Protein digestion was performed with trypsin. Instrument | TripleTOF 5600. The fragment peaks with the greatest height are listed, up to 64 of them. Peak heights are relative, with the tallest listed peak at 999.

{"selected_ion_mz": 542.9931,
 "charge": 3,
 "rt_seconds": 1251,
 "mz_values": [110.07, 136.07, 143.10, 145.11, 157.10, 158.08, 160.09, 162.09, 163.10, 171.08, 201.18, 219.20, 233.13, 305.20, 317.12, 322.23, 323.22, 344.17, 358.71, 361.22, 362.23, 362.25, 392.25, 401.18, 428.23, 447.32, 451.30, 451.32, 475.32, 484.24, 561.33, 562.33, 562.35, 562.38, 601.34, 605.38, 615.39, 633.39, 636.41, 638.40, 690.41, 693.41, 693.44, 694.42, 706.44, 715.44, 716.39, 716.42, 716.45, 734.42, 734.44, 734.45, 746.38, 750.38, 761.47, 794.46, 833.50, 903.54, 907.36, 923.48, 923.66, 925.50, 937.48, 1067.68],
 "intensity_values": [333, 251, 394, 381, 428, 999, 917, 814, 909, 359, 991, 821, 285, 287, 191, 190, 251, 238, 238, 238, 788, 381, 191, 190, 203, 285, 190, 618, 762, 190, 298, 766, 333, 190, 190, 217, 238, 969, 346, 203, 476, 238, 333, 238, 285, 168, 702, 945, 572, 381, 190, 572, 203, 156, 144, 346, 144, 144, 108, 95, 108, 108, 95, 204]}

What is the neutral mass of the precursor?
1625.957 Da, which is the difference m/z − 1.00728 multiplied by 3.

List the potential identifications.
#1 [iTRAQ8plex]-GLSATVTGGQK[iTRAQ8plex] (0.99)

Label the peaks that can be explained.
mz,ion
451.32,y1
636.41,y3
693.41,y4
794.46,y5
475.32,b2
562.35,b3
633.39,b4
734.44,b5
833.50,b6
615.39,b4-H2O
716.42,b5-H2O
447.32,a2

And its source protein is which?
Myelin proteolipid protein (PLP1, A0ABI7Z0I9), residues 188 to 198.

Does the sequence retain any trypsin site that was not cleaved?
No, none.

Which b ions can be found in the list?
b2, b3, b4, b5 and b6.

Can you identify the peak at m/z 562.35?
m/z 562.35 is assigned as b3, that is, the first 3 residues (GLS), charge 1+.